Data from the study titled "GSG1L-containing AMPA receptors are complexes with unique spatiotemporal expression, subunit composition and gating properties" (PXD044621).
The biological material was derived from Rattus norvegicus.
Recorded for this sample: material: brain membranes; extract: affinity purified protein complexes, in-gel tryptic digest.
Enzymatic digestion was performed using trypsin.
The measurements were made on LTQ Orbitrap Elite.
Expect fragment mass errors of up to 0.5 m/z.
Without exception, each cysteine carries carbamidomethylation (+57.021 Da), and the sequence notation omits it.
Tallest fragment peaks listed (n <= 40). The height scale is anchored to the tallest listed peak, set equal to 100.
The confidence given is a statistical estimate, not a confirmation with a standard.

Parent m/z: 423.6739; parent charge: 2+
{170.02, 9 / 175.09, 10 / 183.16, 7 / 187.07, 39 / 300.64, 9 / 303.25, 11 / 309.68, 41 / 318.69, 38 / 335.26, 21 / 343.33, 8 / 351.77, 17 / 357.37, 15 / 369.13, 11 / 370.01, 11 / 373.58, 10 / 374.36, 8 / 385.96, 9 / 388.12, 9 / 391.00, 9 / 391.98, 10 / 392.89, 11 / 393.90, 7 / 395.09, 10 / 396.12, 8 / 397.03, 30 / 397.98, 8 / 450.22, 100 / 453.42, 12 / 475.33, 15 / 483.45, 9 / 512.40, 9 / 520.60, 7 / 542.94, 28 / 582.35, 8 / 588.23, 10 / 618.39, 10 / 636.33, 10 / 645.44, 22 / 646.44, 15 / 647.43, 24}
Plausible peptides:
- (-17.03)-QVGEDCR	0.85
- none of these	0.15
Calculated monoisotopic mass: 845.3338 Da
Explained intensity: 42%
Observed mass: 845.333 Da
Peak identities:
450.22  y3+
309.68  y5-H2O++
318.69  y5++
397.03  b4+
335.26  y2+
636.33  y5+
175.09  y1+
512.40  b5+
397.98  b4+ isotope
183.16  a2+